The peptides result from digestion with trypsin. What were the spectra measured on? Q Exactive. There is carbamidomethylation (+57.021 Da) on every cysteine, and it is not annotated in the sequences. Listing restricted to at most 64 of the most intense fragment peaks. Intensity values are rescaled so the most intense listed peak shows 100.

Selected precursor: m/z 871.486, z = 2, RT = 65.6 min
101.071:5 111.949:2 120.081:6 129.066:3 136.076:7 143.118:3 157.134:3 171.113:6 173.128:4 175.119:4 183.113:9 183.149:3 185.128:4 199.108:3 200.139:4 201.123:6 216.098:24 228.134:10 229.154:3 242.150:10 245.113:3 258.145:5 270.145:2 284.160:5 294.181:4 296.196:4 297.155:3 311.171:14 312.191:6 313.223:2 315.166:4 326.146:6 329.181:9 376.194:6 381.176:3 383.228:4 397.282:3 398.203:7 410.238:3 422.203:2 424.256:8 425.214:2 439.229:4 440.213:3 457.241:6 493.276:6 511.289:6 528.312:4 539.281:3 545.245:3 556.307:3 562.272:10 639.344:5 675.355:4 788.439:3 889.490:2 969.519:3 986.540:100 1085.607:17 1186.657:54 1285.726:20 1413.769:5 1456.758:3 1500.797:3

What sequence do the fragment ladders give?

The precursor ion at m/z 871.486 carries charge 2+, so its neutral mass is 1740.957 Da.

y ladder (C-terminus first), start = water + proton (19.018):
y1 175.119: +156.101 = R
y(n) 376.194: +201.075 = a gap (could be N + S, in either order)
y(n) 562.272: +186.078 = W
y(n) 675.355: +113.083 = L/I
y(n) 788.439: +113.084 = L/I
y(n) 889.490: +101.051 = T
y(n) 986.540: +97.050 = P
y(n) 1085.607: +99.067 = V
y(n) 1186.657: +101.050 = T
y(n) 1285.726: +99.069 = V
Taking the last y ion from MH+ leaves 456.24 = residues not identified by this step

The b series is read from the N-terminus and starts from a proton (1.007):
b(n) 129.066: +128.059 = a gap (could be Q, or A + G, in either order)
b(n) 242.150: +113.084 = L/I
b(n) 329.181: +87.031 = S
b(n) 457.241: +128.060 = Q
b(n) 556.307: +99.066 = V

From these steps alone: [128.059 Da]LSQVTVPTLLW[201.075 Da]R. Mass does not tell L from I, so L stands for either.

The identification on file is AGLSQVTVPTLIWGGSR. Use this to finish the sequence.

The gap of 128.059 is AG, calculated 128.059.
The gap of 201.075 is GGS, calculated 201.075.
The peptide's calculated mass is 1740.952 Da.

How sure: high, 99%
Peaks accounted for:
101.071: a2
129.066: b2
143.118: int GL-28
171.113: int GL
173.128: int LS-28
175.119: y1
183.113: int LS-18
199.108: int PT
200.139: int QV-28
201.123: int LS
216.098: int SQ
228.134: int QV
242.150: b3
258.145: int GLS
294.181: int PTL-18
297.155: int SQV-18
311.171: b4-18
312.191: int PTL
315.166: int SQV
329.181: b4
376.194: y4
439.229: b5-18
440.213: b5-17
457.241: b5
528.312: a6
539.281: b6-17
545.245: y5-17
556.307: b6
562.272: y5
639.344: b7-18
675.355: y6
788.439: y7
889.490: y8
969.519: y9-17
986.540: y9
1085.607: y10
1186.657: y11
1285.726: y12